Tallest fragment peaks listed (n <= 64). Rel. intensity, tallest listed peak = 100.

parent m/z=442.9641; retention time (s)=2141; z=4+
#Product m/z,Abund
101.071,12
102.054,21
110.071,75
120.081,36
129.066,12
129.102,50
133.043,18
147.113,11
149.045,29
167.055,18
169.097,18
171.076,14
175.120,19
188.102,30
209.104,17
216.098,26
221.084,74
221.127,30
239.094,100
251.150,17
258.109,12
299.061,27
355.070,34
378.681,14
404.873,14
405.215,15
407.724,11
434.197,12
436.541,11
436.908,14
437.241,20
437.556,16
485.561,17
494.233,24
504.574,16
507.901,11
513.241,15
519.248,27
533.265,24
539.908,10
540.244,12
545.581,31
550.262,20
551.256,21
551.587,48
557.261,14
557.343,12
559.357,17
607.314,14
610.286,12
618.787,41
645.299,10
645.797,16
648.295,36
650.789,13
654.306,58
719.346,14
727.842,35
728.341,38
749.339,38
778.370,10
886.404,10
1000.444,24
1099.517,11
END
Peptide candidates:
* VNTFAHVNHTDEQTR: 99%
Molecular formula: C74H113N25O26; Error: -0.9 ppm; Share of listed intensity explained: 40%; Cleavages seen: 12 of 14; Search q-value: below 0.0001; Measured neutral mass: 1767.827 Da; Residues whose order the peaks leave open: E12-T14
Peak annotations: 101.071 [imm(Q)]; 102.054 [imm(E)]; 110.071 [imm(H)]; 120.081 [imm(F)]; 175.120 [y_1]; 436.541 [y_11^3]; 485.561 [y_12^3]; 519.248 [y_13^3]; 533.265 [b_5]; 550.262 [y_9^2]; 557.261 [y_14^3]; 610.286 [b_11-NH3^2]; 618.787 [b_11^2]; 645.299 [y_11-H2O^2]; 645.797 [y_11-NH3^2]; 648.295 [y_5]; 654.306 [y_11^2]; 727.842 [y_12^2]; 728.341 [y_12^2 M+1]; 749.339 [y_6]; 778.370 [y_13^2]; 886.404 [y_7]; 1000.444 [y_8]; 1099.517 [y_9]

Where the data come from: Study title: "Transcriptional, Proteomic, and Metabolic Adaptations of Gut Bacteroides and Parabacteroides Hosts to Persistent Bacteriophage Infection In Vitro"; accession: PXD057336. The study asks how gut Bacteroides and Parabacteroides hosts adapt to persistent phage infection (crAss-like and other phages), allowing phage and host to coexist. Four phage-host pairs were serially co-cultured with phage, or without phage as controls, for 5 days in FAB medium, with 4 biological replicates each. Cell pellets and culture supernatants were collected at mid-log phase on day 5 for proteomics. Cleavage enzyme: trypsin. MS instrument: Orbitrap Exploris 480 | fragmentation: HCD.